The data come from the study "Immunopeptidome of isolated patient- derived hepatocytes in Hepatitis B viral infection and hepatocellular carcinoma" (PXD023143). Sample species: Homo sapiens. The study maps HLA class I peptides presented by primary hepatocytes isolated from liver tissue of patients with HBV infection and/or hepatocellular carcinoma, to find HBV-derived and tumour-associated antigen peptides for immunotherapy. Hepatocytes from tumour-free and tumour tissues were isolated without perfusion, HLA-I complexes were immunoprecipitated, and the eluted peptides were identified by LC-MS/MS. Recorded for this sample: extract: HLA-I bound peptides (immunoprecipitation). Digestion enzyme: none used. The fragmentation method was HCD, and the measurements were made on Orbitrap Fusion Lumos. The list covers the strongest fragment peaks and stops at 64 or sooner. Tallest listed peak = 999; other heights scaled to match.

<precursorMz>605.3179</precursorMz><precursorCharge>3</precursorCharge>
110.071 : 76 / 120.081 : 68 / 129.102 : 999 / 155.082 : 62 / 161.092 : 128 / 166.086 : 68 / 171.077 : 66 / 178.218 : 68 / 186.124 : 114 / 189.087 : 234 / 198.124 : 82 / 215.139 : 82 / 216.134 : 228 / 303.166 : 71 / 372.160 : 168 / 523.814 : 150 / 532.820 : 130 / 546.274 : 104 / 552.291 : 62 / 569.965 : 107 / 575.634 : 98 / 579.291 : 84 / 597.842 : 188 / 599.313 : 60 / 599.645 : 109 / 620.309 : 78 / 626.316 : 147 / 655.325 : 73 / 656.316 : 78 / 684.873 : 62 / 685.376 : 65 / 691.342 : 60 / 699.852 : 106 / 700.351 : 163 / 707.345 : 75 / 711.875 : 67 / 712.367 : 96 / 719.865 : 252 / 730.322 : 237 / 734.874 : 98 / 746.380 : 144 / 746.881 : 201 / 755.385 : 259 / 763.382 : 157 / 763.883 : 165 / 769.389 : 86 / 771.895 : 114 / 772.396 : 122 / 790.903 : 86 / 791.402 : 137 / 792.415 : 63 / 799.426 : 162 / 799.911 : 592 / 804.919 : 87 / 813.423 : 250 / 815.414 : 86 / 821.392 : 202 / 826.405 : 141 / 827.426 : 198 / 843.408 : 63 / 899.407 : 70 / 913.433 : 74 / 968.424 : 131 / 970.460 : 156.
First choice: SKSLFHYRQYSAGKAA (fairly high, 90%)
Modifications: none
Molecular formula: C82H124N24O23
Monoisotopic mass: 1812.9271 Da
Precursor error: +2.6 ppm
Bond coverage: 7 of 15
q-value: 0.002
From protein: Carbamoyl-phosphate synthase [ammonia], mitochondrial (CPS1, P31327)
Protein positions: 1485-1500
Organism: Homo sapiens
Observed mass: 1812.932 Da
What each peak is: 110.071 is imm. H | 120.081 is imm. F | 161.092 is y2 | 198.124 is b2-H2O | 216.134 is b2 | 303.166 is b3 | 599.313 is prec-H2O 3+ | 599.645 is prec-NH3 3+ | 626.316 is y11 2+ | 691.342 is y12-NH3 2+ | 699.852 is y12 2+ | 700.351 is y12 2+ iso1 | 734.874 is b12 2+ | 763.382 is b13 2+ | 763.883 is b13 2+ iso1 | 790.903 is y14-H2O 2+ | 791.402 is y14-NH3 2+ | 799.911 is y14 2+ | 827.426 is b14 2+